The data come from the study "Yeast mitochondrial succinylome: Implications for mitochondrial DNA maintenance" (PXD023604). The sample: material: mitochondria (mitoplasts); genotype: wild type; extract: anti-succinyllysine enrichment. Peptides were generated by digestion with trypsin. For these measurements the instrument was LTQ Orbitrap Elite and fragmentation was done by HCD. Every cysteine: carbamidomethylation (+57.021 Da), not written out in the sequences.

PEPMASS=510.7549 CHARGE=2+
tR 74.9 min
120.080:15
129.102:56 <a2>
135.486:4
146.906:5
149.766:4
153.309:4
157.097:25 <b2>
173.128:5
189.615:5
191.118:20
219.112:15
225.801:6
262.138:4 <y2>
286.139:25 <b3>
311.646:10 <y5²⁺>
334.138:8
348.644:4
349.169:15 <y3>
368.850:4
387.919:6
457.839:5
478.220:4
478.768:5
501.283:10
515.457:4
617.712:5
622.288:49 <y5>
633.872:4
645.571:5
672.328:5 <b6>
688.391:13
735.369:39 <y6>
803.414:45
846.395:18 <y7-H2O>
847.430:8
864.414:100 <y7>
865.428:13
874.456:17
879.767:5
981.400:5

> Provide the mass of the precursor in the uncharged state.
1019.495 Da [(m/z − 1.00728) × 2].

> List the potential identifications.
GVEILCSDK, 98%

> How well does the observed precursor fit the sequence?
The deviation from the calculated m/z of 510.7551 is -0.5 ppm.

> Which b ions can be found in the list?
b2, b3 and b6.

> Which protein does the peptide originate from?
Plasma membrane ATPase 1 (PMA1, P05030), residues 371 to 379 (not unique: other genes encoding it, 1).